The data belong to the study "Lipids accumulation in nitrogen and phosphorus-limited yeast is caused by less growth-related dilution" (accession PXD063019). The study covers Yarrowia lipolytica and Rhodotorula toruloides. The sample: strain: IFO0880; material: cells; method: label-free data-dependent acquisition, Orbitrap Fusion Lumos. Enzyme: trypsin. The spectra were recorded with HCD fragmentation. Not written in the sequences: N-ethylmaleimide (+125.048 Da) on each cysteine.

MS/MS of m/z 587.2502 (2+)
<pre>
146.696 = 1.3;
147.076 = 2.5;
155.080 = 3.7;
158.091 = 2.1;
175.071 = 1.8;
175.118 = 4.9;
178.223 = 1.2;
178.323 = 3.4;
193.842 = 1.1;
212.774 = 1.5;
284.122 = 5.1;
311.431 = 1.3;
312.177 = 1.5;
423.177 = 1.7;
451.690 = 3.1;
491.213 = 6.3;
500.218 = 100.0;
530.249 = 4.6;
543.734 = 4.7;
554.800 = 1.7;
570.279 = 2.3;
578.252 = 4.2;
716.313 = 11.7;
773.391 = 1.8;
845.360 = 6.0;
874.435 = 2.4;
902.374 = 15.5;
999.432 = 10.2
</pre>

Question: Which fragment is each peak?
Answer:
ion	m/z
a2	147.076
internal-PG	155.080
y1-NH3	158.091
b2	175.071
y1	175.118
internal-PGE	284.122
y2	312.177
y7^2	423.177
y8^2	451.690
y9-H2O^2	491.213
y9^2	500.218
y4	530.249
y10^2	543.734
parent-H2O^2	578.252
y6	716.313
y7	845.360
y8	902.374
y9	999.432

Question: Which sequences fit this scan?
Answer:
#1 SSPGEGESMHR - high

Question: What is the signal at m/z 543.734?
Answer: m/z 543.734 represents y10^2, namely the last 10 residues (SPGEGESMHR), charge 2+.